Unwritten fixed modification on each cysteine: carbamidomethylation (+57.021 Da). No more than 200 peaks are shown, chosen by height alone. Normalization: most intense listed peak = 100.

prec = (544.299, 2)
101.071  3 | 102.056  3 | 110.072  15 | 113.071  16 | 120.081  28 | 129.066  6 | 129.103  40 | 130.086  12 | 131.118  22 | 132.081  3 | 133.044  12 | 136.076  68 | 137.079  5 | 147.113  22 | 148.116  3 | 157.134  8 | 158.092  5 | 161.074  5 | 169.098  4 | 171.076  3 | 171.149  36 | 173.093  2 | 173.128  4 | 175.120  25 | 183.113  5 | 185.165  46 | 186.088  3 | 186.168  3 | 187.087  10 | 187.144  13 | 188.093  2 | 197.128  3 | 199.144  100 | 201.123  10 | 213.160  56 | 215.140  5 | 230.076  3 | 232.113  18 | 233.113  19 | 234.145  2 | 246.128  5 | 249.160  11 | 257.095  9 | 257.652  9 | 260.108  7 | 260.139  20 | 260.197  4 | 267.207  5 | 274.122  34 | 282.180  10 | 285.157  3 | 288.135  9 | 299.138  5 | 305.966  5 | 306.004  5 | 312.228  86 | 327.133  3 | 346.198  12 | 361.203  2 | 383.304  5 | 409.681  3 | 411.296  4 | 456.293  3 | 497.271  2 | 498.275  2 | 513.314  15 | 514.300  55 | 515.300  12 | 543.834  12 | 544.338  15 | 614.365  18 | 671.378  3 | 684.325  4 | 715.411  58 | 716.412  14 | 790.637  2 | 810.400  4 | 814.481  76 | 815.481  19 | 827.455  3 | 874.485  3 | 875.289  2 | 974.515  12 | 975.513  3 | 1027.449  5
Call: ICVTTGPAIR
Certainty: 99%
Modifications: only the fixed ones | Molecular formula: C46H82N14O14S | Share of listed intensity explained: 25% | Bonds covered: 7 of 9 | Stretches of unproven order: P7-I9
Explained peaks: 175.120 y1, 456.293 y4, 513.314 y5, 614.365 y6, 715.411 y7, 814.481 y8, 974.515 y9, 274.122 b2, 158.092 y1-NH3, 246.128 a2, 282.180 internal PAI, 133.044 imm C(cam), 716.412 y7 isotope, 815.481 y8 isotope, 975.513 y9 isotope

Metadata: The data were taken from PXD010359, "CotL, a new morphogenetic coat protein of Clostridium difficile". In terms of species, the sample is from Clostridioides difficile 630. Sample details: strain: 630; material: spores; extract: total spore proteins, urea 8 M. The protein sample was treated with trypsin for digestion. Fragmentation was carried out by HCD, with Q Exactive HF as the instrument.